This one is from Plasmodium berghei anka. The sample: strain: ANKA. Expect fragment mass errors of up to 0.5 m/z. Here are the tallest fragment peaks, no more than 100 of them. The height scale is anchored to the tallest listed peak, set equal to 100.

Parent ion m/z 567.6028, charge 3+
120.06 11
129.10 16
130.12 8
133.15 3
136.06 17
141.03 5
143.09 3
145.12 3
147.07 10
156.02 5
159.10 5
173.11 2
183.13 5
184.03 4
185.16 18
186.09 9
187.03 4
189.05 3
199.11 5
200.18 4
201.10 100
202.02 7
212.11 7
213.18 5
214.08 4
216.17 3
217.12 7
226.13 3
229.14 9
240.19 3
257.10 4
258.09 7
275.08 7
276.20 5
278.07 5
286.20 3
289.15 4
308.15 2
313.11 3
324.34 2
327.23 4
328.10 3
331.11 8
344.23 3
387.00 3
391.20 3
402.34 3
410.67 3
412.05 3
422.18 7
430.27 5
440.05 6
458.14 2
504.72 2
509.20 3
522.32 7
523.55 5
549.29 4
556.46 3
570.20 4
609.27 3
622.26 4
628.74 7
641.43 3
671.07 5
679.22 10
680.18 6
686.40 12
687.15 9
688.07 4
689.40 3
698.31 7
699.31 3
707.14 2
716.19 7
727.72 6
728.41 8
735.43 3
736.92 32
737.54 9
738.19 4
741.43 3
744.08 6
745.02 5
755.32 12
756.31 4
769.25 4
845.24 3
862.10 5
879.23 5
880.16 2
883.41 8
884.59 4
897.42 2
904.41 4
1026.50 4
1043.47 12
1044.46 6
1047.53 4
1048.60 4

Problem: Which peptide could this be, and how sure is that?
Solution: DIDTNVC(cam)KGEFFQK
Probability correct: 0.99

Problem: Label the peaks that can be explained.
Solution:
201.10	a2+
736.92	y12++
129.10	y1-H2O+
755.32	y6+
1043.47	y8+
120.06	imm F
147.07	y1+
679.22	y11++
229.14	b2+
883.41	y7+
698.31	y5+
628.74	y10++
275.08	y2+
422.18	y3+
1044.46	y8+ isotope
756.31	y6+ isotope
884.59	y7+ isotope
699.31	y5+ isotope

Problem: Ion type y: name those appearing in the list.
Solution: y1, y2, y3, y5, y6, y7, y8, y10, y11 and y12.

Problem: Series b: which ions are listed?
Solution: b2.

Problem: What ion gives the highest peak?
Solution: That peak, m/z 201.10, is a2+: the first 2 residues (DI), charge 1+, minus CO.